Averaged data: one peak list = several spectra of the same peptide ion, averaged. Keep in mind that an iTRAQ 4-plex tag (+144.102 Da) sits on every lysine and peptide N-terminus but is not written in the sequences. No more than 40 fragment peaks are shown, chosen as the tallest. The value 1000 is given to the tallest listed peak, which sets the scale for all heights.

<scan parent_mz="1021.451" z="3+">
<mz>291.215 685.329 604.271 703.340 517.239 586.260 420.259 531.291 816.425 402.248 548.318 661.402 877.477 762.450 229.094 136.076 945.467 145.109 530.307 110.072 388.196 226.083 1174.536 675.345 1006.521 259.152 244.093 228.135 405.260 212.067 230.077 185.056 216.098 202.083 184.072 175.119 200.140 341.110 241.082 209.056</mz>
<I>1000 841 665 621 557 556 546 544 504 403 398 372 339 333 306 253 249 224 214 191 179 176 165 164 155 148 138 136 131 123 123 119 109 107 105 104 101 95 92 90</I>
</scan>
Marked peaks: 291.215 is y1, 685.329 is b5-H2O, 604.271 is b4, 703.340 is b5, 517.239 is b3, 586.260 is b4-H2O, 420.259 is y2, 531.291 is y3-NH3, 816.425 is b6, 402.248 is y2-H2O, 548.318 is y3, 661.402 is y4, 877.477 is y6, 762.450 is y5, 229.094 is internal NN, 945.467 is b7, 145.109 is tag ion, 530.307 is y3-H2O, 388.196 is b2, 226.083 is internal EN-H2O, 1174.536 is b9, 675.345 is a5, 1006.521 is y7, 259.152 is b1, 244.093 is internal EN, 228.135 is internal IN, 230.077 is internal ND, 216.098 is internal EN-CO, 202.083 is internal ND-CO, 200.140 is internal IN-CO
Matches:
* NEESVLENDINENNS(ph)MEDTLQEK: 0.99
Modified residues: phosphorylation on S15
Calculated monoisotopic mass: 3061.3315 Da
Intensity explained: 89%
Bond coverage: 15 of 22

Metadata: In terms of species, the sample is from Plasmodium falciparum. Ion dissociation was performed by HCD.